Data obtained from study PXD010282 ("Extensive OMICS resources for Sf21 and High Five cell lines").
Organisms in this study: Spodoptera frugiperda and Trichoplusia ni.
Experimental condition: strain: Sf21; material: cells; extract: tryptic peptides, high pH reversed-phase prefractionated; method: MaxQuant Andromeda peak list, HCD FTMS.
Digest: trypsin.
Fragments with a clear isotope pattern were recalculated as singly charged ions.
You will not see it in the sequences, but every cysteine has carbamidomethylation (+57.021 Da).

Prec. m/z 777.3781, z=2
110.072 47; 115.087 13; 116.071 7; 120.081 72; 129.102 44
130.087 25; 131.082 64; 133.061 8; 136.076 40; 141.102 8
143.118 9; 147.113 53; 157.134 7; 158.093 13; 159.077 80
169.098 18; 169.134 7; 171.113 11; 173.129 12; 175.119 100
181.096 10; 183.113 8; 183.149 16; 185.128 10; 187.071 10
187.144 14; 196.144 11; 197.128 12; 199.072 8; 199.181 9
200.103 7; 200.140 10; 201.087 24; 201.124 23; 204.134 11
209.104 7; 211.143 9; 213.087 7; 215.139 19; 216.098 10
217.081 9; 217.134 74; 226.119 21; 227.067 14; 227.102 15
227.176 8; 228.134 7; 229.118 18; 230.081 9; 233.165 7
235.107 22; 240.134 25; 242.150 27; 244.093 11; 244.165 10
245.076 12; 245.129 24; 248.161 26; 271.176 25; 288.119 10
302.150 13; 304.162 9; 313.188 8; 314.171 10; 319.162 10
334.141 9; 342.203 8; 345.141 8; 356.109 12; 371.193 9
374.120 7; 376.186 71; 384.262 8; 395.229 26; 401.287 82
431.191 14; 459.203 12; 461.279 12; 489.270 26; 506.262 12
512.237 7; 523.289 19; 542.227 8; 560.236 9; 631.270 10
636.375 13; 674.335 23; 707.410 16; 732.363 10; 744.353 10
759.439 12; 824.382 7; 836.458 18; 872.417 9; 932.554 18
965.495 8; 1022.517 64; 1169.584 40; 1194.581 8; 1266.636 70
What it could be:
1) SAEPFGEEALQFTK - confident
Modifications: none
Precursor error: +0.5 ppm
Intensity explained: 37%
Bond coverage: 12 of 13
Neutral mass: 1552.742 Da
Residues the ladder does not order: S1-A2
Assignments: 120.081 imm(F), 129.102 y1-H2O, 130.087 y1-NH3, 131.082 a2, 147.113 y1, 159.077 b2, 248.161 y2, 288.119 b3, 302.150 int PFG, 313.188 int ALQ, 314.171 int EAL, 334.141 int FGE, 395.229 y3, 431.191 int EPFG, 506.262 y4-NH3, 523.289 y4, 560.236 int PFGEE, 631.270 int PFGEEA, 636.375 y5, 707.410 y6, 836.458 y7, 965.495 y8, 1022.517 y9, 1169.584 y10, 1266.636 y11